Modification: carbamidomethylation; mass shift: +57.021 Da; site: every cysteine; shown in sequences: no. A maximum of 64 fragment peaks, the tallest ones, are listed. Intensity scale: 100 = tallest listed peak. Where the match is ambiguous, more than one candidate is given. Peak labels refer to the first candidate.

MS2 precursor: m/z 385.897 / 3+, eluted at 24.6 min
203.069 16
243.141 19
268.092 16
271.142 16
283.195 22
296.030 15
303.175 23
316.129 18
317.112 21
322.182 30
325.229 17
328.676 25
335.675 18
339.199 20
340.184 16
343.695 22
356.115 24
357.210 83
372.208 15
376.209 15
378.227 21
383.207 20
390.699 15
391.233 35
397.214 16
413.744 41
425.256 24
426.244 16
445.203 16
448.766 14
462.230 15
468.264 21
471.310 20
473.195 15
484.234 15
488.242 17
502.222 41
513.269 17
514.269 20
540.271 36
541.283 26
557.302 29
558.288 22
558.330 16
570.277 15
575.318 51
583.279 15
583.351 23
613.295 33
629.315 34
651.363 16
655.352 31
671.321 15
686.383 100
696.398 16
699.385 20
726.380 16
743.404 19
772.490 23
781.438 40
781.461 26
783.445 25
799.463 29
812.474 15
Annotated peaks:
- 317.112: internal DSGG
- 339.199: b3-H2O
- 340.184: b3-NH3
- 343.695: b7 2+
- 357.210: b3
- 391.233: b8-H2O 2+
- 448.766: b9 2+
- 484.234: b5-NH3
- 540.271: b6-H2O
- 558.288: b6
- 686.383: b7
- 781.461: b8-H2O
- 799.463: b8
Candidate peptides:
* LKDSGGKLPAGL: 90%
Modified residues: none; Chemical formula: C51H90N14O16; Cleavages seen: 5 of 11; From protein: DUF3597 domain-containing protein (BruAb2_0856, Q577D7); Taxon: Brucella abortus; Observed mass: 1154.669 Da; Stretches of unproven order: L1-D3, S4-G6, A10-L12

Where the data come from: This one is from Brucella abortus. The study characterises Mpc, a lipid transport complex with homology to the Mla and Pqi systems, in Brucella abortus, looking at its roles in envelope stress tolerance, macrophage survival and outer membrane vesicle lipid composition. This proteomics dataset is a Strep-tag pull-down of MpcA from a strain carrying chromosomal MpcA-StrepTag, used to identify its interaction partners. Conditions of this sample: material: cell lysate; extract: Strep-tag affinity pull-down of MpcA (MagStrep XT beads). The protease here was trypsin. Spectrometer: timsTOF Pro.